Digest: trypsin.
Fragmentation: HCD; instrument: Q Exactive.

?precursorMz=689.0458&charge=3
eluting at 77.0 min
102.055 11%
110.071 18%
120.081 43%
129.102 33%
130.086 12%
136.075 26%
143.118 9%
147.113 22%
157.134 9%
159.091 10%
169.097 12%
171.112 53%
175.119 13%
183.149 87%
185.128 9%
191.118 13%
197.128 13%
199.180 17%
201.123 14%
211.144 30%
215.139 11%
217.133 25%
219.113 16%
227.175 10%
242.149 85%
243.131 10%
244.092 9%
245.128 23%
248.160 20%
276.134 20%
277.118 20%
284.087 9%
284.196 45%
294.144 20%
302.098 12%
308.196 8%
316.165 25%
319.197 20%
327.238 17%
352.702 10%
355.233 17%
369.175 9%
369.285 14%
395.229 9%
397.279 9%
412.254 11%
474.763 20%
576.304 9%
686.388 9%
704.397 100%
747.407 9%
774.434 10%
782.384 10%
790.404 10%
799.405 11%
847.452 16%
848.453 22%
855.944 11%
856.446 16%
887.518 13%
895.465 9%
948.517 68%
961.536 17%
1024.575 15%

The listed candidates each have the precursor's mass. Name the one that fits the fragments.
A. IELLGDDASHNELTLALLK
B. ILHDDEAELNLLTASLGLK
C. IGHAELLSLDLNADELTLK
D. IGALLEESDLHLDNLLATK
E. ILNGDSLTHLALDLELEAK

Answer D: IGALLEESDLHLDNLLATK.

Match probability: 0.99
Matched peaks: 242.149 [b3] | 171.112 [b2] | 129.102 [y1-H2O] | 147.113 [y1] | 248.160 [y2] | 319.197 [y3] | 110.071 [imm H] | 327.238 [a4] | 355.233 [b4] | 856.446 [y15++ 13C] | 1024.575 [y9] | 887.518 [y8] | 130.086 [y1-NH3] | 799.405 [y14++] | 412.254 [internal-NLLA] | 102.055 [imm E] | 855.944 [y15++] | 790.404 [y14-H2O++] | 774.434 [y7] | 143.118 [a2]